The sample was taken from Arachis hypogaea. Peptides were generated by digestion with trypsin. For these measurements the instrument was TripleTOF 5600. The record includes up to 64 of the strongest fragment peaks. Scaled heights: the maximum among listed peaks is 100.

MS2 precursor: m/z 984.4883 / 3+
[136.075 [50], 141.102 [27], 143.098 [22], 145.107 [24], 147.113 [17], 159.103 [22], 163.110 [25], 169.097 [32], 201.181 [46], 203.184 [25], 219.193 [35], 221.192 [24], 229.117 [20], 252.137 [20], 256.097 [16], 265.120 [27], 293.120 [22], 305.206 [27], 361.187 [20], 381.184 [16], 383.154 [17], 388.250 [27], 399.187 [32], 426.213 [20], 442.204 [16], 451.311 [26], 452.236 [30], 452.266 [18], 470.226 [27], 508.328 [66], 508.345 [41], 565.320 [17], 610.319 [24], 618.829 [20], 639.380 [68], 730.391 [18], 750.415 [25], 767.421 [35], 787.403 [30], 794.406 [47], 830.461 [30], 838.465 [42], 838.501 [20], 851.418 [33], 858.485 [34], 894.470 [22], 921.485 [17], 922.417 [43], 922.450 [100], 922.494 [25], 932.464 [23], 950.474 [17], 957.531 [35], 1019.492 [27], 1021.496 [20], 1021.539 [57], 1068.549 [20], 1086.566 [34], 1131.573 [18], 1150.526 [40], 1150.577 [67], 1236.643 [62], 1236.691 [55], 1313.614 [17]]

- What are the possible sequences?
  - [iTRAQ8plex]-M[Oxidation]LNDGAVEYEDGTPATEAQMGK[iTRAQ8plex] | firm

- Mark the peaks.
  136.08: imm. Y | 399.19: internal-PATE | 451.31: y1+ | 508.35: y2+ | 565.32: b2+ | 610.32: y9-NH3++ | 618.83: y9++ | 639.38: y3+ | 750.42: y4-NH3+ | 767.42: y4+ | 794.41: b4+ | 838.47: y5+ | 851.42: b5+ | 922.45: b6+ | 950.47: y6-NH3+ | 1021.54: b7+ | 1068.55: y7+ | 1086.57: b8-CH4SO+ | 1150.58: b8+ | 1236.64: y9+ | 1313.61: b9+

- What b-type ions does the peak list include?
  b2, b4, b5, b6, b7, b8 and b9.

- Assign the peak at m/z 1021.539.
  m/z 1021.539 represents b7+, namely the first 7 residues (MLNDGAV), charge 1+.